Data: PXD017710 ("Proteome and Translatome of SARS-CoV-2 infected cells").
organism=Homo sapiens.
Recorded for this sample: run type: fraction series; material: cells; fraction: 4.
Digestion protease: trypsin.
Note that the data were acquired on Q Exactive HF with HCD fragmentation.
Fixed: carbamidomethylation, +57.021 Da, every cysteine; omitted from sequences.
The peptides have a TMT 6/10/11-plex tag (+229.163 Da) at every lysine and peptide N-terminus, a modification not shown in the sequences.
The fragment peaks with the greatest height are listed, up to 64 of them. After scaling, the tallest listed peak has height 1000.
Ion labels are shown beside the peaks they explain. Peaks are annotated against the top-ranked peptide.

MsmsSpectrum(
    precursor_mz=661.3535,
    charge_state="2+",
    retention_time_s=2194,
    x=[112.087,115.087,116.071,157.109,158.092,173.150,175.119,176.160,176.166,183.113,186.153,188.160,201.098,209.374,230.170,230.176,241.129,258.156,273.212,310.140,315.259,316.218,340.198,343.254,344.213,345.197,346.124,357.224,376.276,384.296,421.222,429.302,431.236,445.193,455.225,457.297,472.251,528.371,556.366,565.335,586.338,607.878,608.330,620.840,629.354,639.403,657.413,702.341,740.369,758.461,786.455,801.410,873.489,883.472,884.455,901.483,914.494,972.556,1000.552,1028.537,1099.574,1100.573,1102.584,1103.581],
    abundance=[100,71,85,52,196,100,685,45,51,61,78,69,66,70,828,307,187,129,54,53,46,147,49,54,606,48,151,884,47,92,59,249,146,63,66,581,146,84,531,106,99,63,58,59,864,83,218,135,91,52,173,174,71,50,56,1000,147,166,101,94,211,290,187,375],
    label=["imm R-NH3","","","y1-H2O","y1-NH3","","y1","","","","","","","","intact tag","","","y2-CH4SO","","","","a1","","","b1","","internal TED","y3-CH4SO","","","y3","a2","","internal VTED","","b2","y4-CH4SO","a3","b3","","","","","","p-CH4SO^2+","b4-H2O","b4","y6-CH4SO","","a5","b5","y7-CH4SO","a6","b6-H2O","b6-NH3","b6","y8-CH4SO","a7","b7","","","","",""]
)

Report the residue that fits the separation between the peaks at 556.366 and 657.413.
Observed 101.047, residue mass 101.048, matched to threonine (T).

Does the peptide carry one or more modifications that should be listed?
Yes. Present: oxidation on M8.

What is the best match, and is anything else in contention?
NLVTEDVM[Oxidation]R
Estimated confidence: 99%

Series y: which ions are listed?
y1 and y3.

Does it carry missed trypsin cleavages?
None.

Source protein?
Glucose-6-phosphate isomerase (GPI, P06744), residues 58 to 66.

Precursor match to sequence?
Calc. m/z 661.3528, error +1.1 ppm.